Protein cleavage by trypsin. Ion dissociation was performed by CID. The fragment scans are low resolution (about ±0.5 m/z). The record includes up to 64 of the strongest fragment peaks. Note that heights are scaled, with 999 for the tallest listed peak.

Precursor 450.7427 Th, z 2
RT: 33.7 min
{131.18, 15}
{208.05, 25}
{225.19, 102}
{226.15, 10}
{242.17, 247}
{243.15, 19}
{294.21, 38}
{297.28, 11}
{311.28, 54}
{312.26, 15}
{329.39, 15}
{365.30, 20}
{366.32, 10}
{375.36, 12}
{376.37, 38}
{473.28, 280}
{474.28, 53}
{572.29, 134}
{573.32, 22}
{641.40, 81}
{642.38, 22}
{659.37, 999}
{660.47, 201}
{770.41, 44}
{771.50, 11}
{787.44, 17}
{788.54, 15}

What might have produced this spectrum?
LQSVPNDK
Chance of being right: 0.99
Close rivals: -

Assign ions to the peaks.
659.37 → y6
473.28 → y4
242.17 → b2
660.47 → y6 iso1
572.29 → y5
225.19 → b2-NH3
641.40 → y6-H2O
311.28 → b3-H2O
474.28 → y4 iso1
770.41 → y7-NH3
376.37 → y3
573.32 → y5 iso1
771.50 → y7-NH3 iso1

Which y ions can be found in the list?
y3, y4, y5 and y6.

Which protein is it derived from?
UDP-N-acetylmuramoyl-L-alanyl-D-glutamate--2,6-diaminopimelate ligase (murE, Q6MIF4, Bdellovibrio bacteriovorus), residues 338 to 345.

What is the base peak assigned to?
Assignment for m/z 659.37: y6, i.e. the last 6 residues (SVPNDK), charge 1+.

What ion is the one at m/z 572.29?
For m/z 572.29, the assignment is y5: the last 5 residues (VPNDK), charge 1+.